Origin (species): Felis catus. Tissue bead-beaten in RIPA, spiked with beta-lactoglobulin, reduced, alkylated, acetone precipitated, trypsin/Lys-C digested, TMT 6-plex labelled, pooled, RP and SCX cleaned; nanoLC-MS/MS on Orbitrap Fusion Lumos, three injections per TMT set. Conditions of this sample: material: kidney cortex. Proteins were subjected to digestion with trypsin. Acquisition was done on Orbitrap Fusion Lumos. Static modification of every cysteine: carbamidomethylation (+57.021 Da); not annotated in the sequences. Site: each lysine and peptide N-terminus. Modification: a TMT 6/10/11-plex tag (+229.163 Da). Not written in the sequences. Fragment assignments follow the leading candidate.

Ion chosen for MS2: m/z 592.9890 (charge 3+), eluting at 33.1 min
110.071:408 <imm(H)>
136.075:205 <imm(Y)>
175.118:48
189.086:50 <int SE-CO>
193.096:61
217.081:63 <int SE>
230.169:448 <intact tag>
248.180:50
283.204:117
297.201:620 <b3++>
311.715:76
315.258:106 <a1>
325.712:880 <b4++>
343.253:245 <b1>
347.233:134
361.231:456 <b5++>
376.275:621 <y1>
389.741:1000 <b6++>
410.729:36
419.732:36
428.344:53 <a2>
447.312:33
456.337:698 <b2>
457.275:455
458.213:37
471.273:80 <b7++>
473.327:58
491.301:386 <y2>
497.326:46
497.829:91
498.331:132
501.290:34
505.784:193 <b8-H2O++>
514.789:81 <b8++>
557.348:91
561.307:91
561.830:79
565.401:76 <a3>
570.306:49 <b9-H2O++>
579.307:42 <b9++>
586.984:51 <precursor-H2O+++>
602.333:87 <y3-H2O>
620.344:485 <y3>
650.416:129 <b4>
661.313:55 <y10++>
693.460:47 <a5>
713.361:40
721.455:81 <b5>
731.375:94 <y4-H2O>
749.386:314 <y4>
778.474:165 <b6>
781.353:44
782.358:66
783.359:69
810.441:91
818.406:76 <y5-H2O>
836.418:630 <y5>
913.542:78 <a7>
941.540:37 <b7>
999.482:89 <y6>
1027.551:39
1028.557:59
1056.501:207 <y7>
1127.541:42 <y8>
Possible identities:
1) IIHGAGYSEEDK (99%)
Mass error: -0.4 ppm
Explained intensity: 82%
Cleavages seen: 11 of 11
From protein: Guanine nucleotide-binding protein subunit alpha (GNA11, A0ABI8ARC0)
Residues: 61-72
Taxon: Felis catus